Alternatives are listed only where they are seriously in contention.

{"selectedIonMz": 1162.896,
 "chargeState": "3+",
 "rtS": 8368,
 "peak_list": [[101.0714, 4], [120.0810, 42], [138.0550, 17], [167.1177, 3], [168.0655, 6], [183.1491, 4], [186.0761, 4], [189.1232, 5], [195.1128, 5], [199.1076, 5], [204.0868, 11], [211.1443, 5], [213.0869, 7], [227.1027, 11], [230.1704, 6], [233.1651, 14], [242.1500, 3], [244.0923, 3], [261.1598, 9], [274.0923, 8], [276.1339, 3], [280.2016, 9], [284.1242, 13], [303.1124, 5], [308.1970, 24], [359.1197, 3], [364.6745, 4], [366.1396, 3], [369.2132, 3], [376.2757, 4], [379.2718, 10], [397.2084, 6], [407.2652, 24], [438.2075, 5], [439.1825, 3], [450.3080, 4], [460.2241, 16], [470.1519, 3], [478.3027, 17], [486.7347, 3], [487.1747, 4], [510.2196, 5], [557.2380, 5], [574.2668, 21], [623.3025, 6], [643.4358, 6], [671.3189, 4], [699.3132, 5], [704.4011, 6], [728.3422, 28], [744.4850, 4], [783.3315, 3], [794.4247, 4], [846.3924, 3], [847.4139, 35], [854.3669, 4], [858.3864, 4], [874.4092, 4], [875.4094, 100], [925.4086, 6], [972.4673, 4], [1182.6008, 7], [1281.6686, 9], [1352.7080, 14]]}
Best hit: [TMT6plex]-DDNPGFPPLVAPEPDALC[Carbamidomethyl]AAFQDNEQLFLG (fairly confident, 90%)
Chemical formula: C154[13C]4H233N36[15N]O50S | Explained intensity: 78% | Backbone bonds with an ion: 10 of 29 | Protein: Albumin (ALB, P49822) | Residues: 131-160 | Species: Canis lupus | Measured neutral mass: 3485.666 Da | Residues whose order the peaks leave open: D1-D2, P8-L9, P12-F28, L29-G30
Fragment annotation: 101.0714 = Imm-Q, 120.0810 = Imm-F, 167.1177 = internal PP-CO, 183.1491 = internal PL-CO, 189.1232 = y2, 195.1128 = internal PP, 199.1076 = internal PE-CO, 211.1443 = internal PL, 213.0869 = internal PD, 227.1027 = internal PE, 230.1704 = intact tag, 233.1651 = internal LF-CO, 242.1500 = internal QL, 244.0923 = internal QD, 261.1598 = internal LF, 276.1339 = internal FQ, 284.1242 = internal PDA, 303.1124 = internal C[Carbamidomethyl]AA, 308.1970 = internal PPL, 359.1197 = internal DNE, 397.2084 = internal VAPE, 407.2652 = internal PPLV, 439.1825 = internal PEPD, 460.2241 = b2, 478.3027 = internal PPLVA, 487.1747 = internal QDNE, 510.2196 = internal PEPDA, 557.2380 = b3-NH3, 574.2668 = b3, 623.3025 = internal PEPDAL, 671.3189 = b4, 728.3422 = b5, 847.4139 = a6, 858.3864 = b6-NH3, 875.4094 = b6, 972.4673 = b7, 1182.6008 = b9, 1281.6686 = b10, 1352.7080 = b11

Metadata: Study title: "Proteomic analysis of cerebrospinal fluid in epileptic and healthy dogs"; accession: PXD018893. Origin (species): Canis lupus familiaris. CSF proteins (35 µg) reduced, alkylated, acetone-precipitated, trypsin-digested, TMT sixplex labelled with pooled internal standard; nanoLC on 50 cm PepMap C18, 120 min gradient, Q Exactive Plus positive mode DDA Top8 with HCD. Sample details: material: cerebrospinal fluid. Digestion of the proteins employed trypsin. Analysis was carried out on Q Exactive Plus.